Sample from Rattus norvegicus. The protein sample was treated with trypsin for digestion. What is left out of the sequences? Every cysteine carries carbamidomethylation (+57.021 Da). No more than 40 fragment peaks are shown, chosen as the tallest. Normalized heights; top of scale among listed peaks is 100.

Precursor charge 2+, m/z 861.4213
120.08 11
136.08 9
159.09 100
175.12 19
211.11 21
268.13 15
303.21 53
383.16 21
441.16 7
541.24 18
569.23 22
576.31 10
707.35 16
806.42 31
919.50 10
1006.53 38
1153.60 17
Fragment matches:
m/z 120.08: immonium F
m/z 159.09: immonium W
m/z 175.12: y1
m/z 211.11: b2
m/z 268.13: b3
m/z 303.21: y2
m/z 383.16: b4
m/z 541.24: a5
m/z 569.23: b5
m/z 576.31: y5
m/z 707.35: y6
m/z 806.42: y7
m/z 919.50: y8
m/z 1006.53: y9
m/z 1153.60: y10
Possible peptides:
* LN[-17.0265]GDWFSIVMASDKR, fair
Neutral mass: 1720.828 Da